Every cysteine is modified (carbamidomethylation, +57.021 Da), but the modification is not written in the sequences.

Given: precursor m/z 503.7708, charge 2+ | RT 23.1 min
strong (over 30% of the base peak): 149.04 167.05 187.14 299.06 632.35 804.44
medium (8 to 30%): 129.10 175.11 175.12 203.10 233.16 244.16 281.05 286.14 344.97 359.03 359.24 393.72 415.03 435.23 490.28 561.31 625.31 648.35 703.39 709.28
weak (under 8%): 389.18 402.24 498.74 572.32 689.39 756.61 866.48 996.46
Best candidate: TTTAAAMALR (high)
Chemical formula: C41H75N13O14S
Monoisotopic mass: 1005.5277 Da
Intensity explained: 37%
Bond coverage: 7 of 9
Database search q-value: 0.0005
Protein's organism: Mycolicibacterium smegmatis
Observed mass: 1005.527 Da
Order not shown by the fragments: A8-L9
Labelled peaks:
  632.35 y6
  804.44 y8
  703.39 y7
  561.31 y5
  203.10 b2
  175.11 a2
  175.12 y1
  286.14 b3-H2O
  393.72 y8-H2O++
  490.28 y4
  359.24 y3

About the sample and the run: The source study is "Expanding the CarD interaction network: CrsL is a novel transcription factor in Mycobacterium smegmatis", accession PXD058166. The sample was prepared from Mycolicibacterium smegmatis. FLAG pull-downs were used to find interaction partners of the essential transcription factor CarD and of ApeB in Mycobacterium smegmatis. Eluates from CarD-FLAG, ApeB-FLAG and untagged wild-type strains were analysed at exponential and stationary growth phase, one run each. Recorded for this sample: material: cells; genotype: CarD-FLAG; treatment: anhydrotetracycline induction; dose: 1 ng/mL anhydrotetracycline; time: stationary phase (24 h); medium: Middlebrook 7H9 with 0.2% glycerol and 0.05% Tween 80; extract: anti-FLAG immunoprecipitation eluate. Enzyme used for proteolysis: trypsin. Which instrument and fragmentation? Orbitrap Fusion Lumos and HCD.